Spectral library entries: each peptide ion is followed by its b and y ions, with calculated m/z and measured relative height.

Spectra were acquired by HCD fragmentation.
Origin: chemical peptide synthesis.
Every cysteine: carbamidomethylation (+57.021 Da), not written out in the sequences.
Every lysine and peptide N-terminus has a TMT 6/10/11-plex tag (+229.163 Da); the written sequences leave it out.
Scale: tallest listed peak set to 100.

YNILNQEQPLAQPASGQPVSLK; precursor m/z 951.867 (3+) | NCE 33
376.276[28] <y1>;
489.360[13] <y2>;
507.276[10] <b2>;
576.392[36] <y3>;
606.861[20] <y10²⁺>;
620.361[26] <b3>;
733.445[44] <b4>;
772.513[100] <y5>;
847.488[27] <b5>;
957.593[16] <y7>;
975.546[17] <b6>;
1044.625[10] <y8>;
1104.589[34] <b7>;
1115.662[5] <y9>;
1212.715[76] <y10>;
1232.647[77] <b8>;
1340.774[10] <y11>;
1411.811[8] <y12>;
1442.784[8] <b10>;
1513.821[7] <b11>

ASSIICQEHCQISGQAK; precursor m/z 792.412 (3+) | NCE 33
301.207[8] <b1>;
376.276[28] <y1>;
388.239[5] <b2>;
447.313[24] <y2>;
475.271[9] <b3>;
560.803[3] <y8²⁺>;
575.371[11] <y3>;
588.355[30] <b4>;
628.319[44] <b9²⁺>;
629.332[35] <y9²⁺>;
632.393[39] <y4>;
693.854[4] <y10²⁺>;
701.440[37] <b5>;
708.334[40] <b10²⁺>;
719.425[100] <y5>;
757.883[2] <y11²⁺>;
772.363[68] <b11²⁺>;
828.905[30] <b12²⁺>;
832.509[34] <y6>;
837.898[5] <y12²⁺>;
861.470[14] <b6>;
872.421[8] <b13²⁺>;
894.440[3] <y13²⁺>;
900.932[3] <b14²⁺>;
960.568[24] <y7>;
964.961[7] <b15²⁺>;
989.529[12] <b7>;
994.498[1] <y15²⁺>;
1000.480[3] <b16²⁺>;
1038.014[3] <y16²⁺>;
1118.571[33] <b8>;
1120.598[27] <y8>;
1255.630[3] <b9>;
1257.657[5] <y9>

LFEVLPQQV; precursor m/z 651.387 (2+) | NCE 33
118.086[1] <y1>;
246.145[15] <y2>;
343.254[6] <b1>;
374.203[2] <y3>;
471.256[31] <y4>;
490.323[3] <b2>;
584.340[2] <y5>;
619.365[25] <b3>;
718.434[67] <b4>;
831.518[100] <b5>;
928.570[1] <b6>;
1056.629[12] <b7>

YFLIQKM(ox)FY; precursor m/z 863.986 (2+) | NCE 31
393.234[74] <b1>;
540.302[69] <b2>;
626.397[95] <b6²⁺>;
653.386[100] <b3>;
699.915[45] <b7²⁺>;
766.470[83] <b4>;
773.449[49] <b8²⁺>;
833.443[27] <y4>;
894.529[52] <b5>;
961.501[38] <y5>;
1074.586[29] <y6>;
1187.670[23] <y7>;
1251.786[6] <b6>;
1334.738[27] <y8>

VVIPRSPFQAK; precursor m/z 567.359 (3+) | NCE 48
329.239[67] <b1>;
376.276[42] <y1>;
397.776[11] <b5²⁺>;
410.250[2] <y5²⁺>;
428.307[100] <b2>;
441.292[1] <b6²⁺>;
447.313[36] <y2>;
541.391[66] <b3>;
563.353[2] <b8²⁺>;
575.371[18] <y3>;
580.343[5] <y8²⁺>;
627.382[1] <b9²⁺>;
636.885[4] <y9²⁺>;
686.419[5] <y10²⁺>;
722.440[9] <y4>;
819.493[11] <y5>;
906.525[4] <y6>;
1159.678[2] <y8>

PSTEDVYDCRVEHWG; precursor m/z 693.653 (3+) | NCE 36
262.119[33] <y2>;
399.178[10] <y3>;
414.255[10] <b2>;
472.214[13] <y7²⁺>;
515.303[11] <b3>;
644.345[15] <b4>;
726.835[19] <b10²⁺>;
759.372[97] <b5>;
776.369[8] <b11²⁺>;
840.890[100] <b12²⁺>;
858.441[21] <b6>;
909.420[46] <b13²⁺>;
943.420[12] <y7>;
1021.504[5] <b7>;
1058.447[10] <y8>;
1136.531[33] <b8>;
1221.511[10] <y9>;
1296.562[4] <b9>

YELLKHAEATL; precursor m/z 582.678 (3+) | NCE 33
132.102[5] <y1>;
233.150[17] <y2>;
304.187[2] <y3>;
522.276[7] <b2>;
553.355[100] <b5²⁺>;
621.884[52] <b6²⁺>;
635.360[8] <b3>;
641.325[3] <y6>;
657.403[23] <b7²⁺>;
721.924[27] <b8²⁺>;
748.444[3] <b4>;
757.443[17] <b9²⁺>;
807.966[5] <b10²⁺>

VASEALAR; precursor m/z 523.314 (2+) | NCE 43
175.119[100] <y1>;
246.156[12] <y2>;
329.239[32] <b1>;
359.240[6] <y3>;
400.276[21] <b2>;
430.277[36] <y4>;
487.308[17] <b3>;
559.320[3] <y5>;
616.350[74] <b4>;
646.352[9] <y6>;
687.387[75] <b5>;
717.389[27] <y7>;
800.472[15] <b6>

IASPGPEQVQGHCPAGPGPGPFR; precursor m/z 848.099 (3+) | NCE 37
175.119[8] <y1>;
343.254[20] <b1>;
414.291[24] <b2>;
419.240[4] <y3>;
476.262[2] <y4>;
476.754[2] <y10²⁺>;
501.323[61] <b3>;
556.769[3] <y11²⁺>;
573.314[8] <y5>;
625.298[5] <y12²⁺>;
630.336[4] <y6>;
653.809[1] <y13²⁺>;
655.398[54] <b5>;
715.883[9] <b12²⁺>;
717.838[2] <y14²⁺>;
727.389[17] <y7>;
767.373[8] <y15²⁺>;
784.410[20] <y8>;
795.898[7] <b13²⁺>;
844.425[1] <b14²⁺>;
855.447[8] <y9>;
879.943[2] <b15²⁺>;
881.493[24] <b7>;
908.454[2] <b16²⁺>;
944.450[1] <y18²⁺>;
952.500[100] <y10>;
972.960[2] <y19²⁺>;
1009.552[24] <b8>;
1021.487[7] <y20²⁺>;
1108.620[12] <b9>;
1112.531[33] <y11>;
1236.679[8] <b10>;
1249.589[8] <y12>;
1293.700[9] <b11>;
1306.611[18] <y13>;
1434.670[8] <y14>;
1533.738[3] <y15>